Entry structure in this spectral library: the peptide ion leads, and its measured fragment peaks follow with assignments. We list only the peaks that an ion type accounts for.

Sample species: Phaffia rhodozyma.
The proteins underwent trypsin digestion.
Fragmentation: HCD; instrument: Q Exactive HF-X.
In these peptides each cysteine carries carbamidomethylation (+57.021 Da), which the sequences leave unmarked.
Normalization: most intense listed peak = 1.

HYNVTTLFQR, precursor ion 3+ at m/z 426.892
- 110.071(0.409) (Imm-H)
- 112.087(0.050) (Imm-R-NH3)
- 120.081(0.489) (Imm-F)
- 136.076(0.084) (Imm-Y)
- 158.092(0.083) (y1-NH3)
- 175.119(0.434) (y1)
- 187.144(0.242) (TL-CO internal)
- 201.123(0.055) (VT internal)
- 215.139(0.095) (TL internal)
- 225.626(0.054) (y3++)
- 273.135(0.168) (a2)
- 276.133(0.103) (FQ internal)
- 278.113(0.077) (YN internal)
- 286.151(0.120) (y2-NH3)
- 299.142(0.222) (b5-H2O++)
- 301.129(0.387) (b2)
- 303.177(0.305) (y2)
- 349.666(0.120) (b6-H2O++)
- 397.162(0.547) (b3-H2O)
- 415.172(0.637) (b3)
- 433.218(0.139) (y3-NH3)
- 450.246(1.000) (y3)
- 486.246(0.214) (a4)
- 514.241(0.553) (b4)
- 563.329(0.489) (y4)
- 597.277(0.168) (b5-H2O)
- 664.377(0.749) (y5)
- 698.323(0.119) (b6-H2O)
- 716.331(0.052) (b6)
- 765.425(0.061) (y6)
Confidence: very strong, 99%